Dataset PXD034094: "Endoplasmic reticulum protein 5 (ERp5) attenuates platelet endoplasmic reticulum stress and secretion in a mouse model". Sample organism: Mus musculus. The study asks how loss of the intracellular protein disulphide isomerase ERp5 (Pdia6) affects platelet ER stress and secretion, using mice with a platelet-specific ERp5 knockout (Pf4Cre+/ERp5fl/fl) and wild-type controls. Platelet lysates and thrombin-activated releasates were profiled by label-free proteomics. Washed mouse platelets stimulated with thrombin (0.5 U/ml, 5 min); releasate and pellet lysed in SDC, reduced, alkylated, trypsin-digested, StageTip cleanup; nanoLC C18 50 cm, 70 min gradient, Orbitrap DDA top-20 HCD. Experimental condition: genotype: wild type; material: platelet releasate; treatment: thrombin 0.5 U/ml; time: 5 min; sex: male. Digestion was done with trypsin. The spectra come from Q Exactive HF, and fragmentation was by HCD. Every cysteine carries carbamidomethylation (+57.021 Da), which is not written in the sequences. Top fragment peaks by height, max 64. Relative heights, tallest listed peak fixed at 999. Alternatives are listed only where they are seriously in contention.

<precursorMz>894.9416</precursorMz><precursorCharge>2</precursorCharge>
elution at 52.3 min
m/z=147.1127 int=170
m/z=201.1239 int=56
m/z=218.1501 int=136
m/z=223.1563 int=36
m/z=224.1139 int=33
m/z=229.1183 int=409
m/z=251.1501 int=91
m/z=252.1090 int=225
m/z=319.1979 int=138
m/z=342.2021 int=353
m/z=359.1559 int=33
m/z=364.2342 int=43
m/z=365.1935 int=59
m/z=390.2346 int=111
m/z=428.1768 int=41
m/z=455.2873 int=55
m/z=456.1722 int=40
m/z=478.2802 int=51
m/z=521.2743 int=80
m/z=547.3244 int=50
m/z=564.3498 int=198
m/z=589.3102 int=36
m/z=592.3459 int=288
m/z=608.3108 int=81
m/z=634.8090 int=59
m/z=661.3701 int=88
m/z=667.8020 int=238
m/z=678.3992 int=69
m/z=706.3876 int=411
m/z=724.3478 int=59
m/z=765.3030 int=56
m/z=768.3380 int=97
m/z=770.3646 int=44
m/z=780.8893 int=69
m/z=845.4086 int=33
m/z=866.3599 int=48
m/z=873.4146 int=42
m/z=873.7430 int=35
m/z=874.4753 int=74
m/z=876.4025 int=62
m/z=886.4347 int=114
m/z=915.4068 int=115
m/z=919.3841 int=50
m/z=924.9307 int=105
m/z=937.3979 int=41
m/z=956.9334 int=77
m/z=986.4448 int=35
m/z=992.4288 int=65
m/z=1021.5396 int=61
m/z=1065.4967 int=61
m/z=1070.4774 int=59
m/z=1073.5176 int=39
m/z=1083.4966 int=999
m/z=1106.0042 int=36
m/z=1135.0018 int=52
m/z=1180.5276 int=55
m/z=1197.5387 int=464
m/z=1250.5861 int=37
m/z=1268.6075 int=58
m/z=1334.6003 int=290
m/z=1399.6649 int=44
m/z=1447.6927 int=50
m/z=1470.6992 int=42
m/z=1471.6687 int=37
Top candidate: VELLHNPAFCSMATAK
Reliability: 99%
PTMs: only the fixed ones | Chemical formula: C78H125N21O23S2 | Error: -0.7 ppm | Explained intensity: 81% | Backbone bonds with an ion: 15 of 15 | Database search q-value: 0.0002 | Source protein: Complement C3 (C3, P01027) | Residues: 864-879 | Protein's organism: Mus musculus | Order not fixed by the main ion series: none
Fragment matches: 147.1127 -> y1, 201.1239 -> a2, 218.1501 -> y2, 223.1563 -> int LH-CO, 224.1139 -> int HN-CO, 229.1183 -> b2, 251.1501 -> int LH, 252.1090 -> int HN, 319.1979 -> y3, 342.2021 -> b3, 364.2342 -> int LLH, 365.1935 -> int LHN, 390.2346 -> y4, 455.2873 -> b4, 478.2802 -> int LLHN, 521.2743 -> y5, 564.3498 -> a5, 592.3459 -> b5, 608.3108 -> y6, 634.8090 -> b11(2+), 667.8020 -> y12(2+), 706.3876 -> b6, 724.3478 -> y13(2+), 768.3380 -> y7, 780.8893 -> y14(2+), 845.4086 -> y15(2+), 874.4753 -> b8, 886.4347 -> p-NH3(2+), 915.4068 -> y8, 986.4448 -> y9, 1021.5396 -> b9, 1083.4966 -> y10, 1197.5387 -> y11, 1268.6075 -> b11, 1334.6003 -> y12, 1447.6927 -> y13, 1470.6992 -> b13